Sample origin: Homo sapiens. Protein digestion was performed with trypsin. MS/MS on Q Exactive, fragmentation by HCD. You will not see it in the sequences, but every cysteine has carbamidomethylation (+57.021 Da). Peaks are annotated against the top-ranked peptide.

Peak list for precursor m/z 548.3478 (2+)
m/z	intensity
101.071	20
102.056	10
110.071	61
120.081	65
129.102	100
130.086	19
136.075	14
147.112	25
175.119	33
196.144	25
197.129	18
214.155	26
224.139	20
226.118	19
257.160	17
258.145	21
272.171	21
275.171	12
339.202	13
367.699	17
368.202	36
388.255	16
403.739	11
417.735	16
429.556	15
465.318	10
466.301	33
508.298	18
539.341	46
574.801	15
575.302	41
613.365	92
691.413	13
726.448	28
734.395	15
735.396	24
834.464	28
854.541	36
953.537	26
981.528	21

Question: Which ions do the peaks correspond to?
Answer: 147.11: y1 | 275.17: y2 | 388.26: y3 | 613.37: y5 | 726.45: y6 | 854.54: y7 | 129.10: y1-H2O | 130.09: y1-NH3 | 257.16: y2-H2O | 258.15: y2-NH3 | 224.14: b2-H2O | 465.32: b4-H2O | 466.30: b4-NH3 | 691.41: b6-NH3 | 101.07: a1 | 214.16: a2 | 539.34: precursor-H2O²⁺ | 339.20: internal LPQ

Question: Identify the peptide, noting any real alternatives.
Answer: QLKLPQIQK - 99%

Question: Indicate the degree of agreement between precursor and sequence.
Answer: From the calculated m/z, 548.3479, an error of -0.1 ppm follows.